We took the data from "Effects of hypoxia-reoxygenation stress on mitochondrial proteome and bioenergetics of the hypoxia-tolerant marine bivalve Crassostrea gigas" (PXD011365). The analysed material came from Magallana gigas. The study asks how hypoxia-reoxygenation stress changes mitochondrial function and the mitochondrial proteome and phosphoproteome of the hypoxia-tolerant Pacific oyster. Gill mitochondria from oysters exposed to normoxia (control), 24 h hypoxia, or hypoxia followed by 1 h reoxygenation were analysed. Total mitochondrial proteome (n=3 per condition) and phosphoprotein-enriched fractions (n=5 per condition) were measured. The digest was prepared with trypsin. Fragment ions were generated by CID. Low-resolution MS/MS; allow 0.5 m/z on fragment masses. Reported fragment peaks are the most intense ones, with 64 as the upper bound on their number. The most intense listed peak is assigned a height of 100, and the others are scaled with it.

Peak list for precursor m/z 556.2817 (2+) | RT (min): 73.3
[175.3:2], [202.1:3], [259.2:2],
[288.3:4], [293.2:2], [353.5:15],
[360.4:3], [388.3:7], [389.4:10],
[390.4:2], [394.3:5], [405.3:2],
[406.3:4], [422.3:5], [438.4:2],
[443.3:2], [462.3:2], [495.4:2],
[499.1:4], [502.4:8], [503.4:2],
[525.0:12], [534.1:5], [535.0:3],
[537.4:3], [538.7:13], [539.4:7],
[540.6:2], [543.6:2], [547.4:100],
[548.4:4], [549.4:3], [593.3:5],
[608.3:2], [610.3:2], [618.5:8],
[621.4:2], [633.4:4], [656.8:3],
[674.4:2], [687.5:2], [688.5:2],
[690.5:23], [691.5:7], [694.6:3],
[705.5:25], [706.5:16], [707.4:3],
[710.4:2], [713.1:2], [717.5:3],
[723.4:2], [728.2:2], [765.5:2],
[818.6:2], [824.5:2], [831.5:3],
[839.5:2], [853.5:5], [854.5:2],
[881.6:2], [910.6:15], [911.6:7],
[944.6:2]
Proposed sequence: [Carbamidomethyl]-GSGYGMLTIR
Chance of being right: 0.80
Observed mass: 1110.549 Da
Annotated peaks:
[175.3:2] unassigned, [202.1:3] b2, [259.2:2] unassigned,
[288.3:4] y2, [293.2:2] unassigned, [353.5:15] unassigned,
[360.4:3] unassigned, [388.3:7] unassigned, [389.4:10] y3,
[390.4:2] y3 13C, [394.3:5] a4, [405.3:2] unassigned,
[406.3:4] unassigned, [422.3:5] b4, [438.4:2] unassigned,
[443.3:2] unassigned, [462.3:2] unassigned, [495.4:2] unassigned,
[499.1:4] unassigned, [502.4:8] y4, [503.4:2] y4 13C,
[525.0:12] unassigned, [534.1:5] unassigned, [535.0:3] unassigned,
[537.4:3] unassigned, [538.7:13] unassigned, [539.4:7] unassigned,
[540.6:2] unassigned, [543.6:2] unassigned, [547.4:100] p-H2O²⁺,
[548.4:4] unassigned, [549.4:3] unassigned, [593.3:5] unassigned,
[608.3:2] unassigned, [610.3:2] b6, [618.5:8] unassigned,
[621.4:2] unassigned, [633.4:4] y5, [656.8:3] unassigned,
[674.4:2] unassigned, [687.5:2] unassigned, [688.5:2] unassigned,
[690.5:23] y6, [691.5:7] y6 13C, [694.6:3] unassigned,
[705.5:25] b7-H2O, [706.5:16] unassigned, [707.4:3] unassigned,
[710.4:2] unassigned, [713.1:2] unassigned, [717.5:3] unassigned,
[723.4:2] b7, [728.2:2] unassigned, [765.5:2] unassigned,
[818.6:2] unassigned, [824.5:2] b8, [831.5:3] unassigned,
[839.5:2] unassigned, [853.5:5] y7, [854.5:2] y7 13C,
[881.6:2] unassigned, [910.6:15] y8, [911.6:7] y8 13C,
[944.6:2] unassigned